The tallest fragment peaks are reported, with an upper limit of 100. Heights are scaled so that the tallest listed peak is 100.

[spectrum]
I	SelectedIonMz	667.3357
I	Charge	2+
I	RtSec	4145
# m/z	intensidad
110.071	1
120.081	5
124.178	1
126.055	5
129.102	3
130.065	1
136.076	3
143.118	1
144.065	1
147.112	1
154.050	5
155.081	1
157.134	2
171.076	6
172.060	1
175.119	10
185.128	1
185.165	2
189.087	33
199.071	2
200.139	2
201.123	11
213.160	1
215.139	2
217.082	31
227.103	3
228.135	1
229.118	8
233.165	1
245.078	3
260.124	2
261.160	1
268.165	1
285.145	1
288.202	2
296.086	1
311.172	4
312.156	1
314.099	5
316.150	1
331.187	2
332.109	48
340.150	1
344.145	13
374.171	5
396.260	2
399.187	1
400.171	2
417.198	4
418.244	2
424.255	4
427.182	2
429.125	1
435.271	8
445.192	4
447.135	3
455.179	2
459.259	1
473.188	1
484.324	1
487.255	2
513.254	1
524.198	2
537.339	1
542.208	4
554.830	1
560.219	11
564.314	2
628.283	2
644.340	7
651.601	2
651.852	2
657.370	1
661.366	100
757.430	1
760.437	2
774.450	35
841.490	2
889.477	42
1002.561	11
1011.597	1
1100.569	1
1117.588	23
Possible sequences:
* SEDLDIPEFLR	99%
Chemical formula: C59H92N14O21 | Mass error: +0.5 ppm | Intensity explained: 83% | Bond coverage: 9 of 10 | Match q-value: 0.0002 | Neutral mass: 1332.657 Da
Fragment matches:
175.119: y1
288.202: y2
435.271: y3
564.314: y4
661.366: y5
331.187: y5++
774.450: y6
889.477: y7
1002.561: y8
1117.588: y9
217.082: b2
332.109: b3
445.192: b4
560.219: b5
418.244: y3-NH3
644.340: y5-NH3
757.430: y6-NH3
1100.569: y9-NH3
199.071: b2-H2O
314.099: b3-H2O
427.182: b4-H2O
542.208: b5-H2O
189.087: a2
417.198: a4
201.123: internal DL-CO
227.103: internal PE
229.118: internal DL
233.165: internal FL-CO
245.078: internal ED
261.160: internal FL
344.145: internal DLD
374.171: internal PEF
473.188: internal EDLD
487.255: internal IPEF
120.081: F immonium

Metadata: enzyme=trypsin. MS instrument: Orbitrap Exploris 480 | fragmentation: HCD.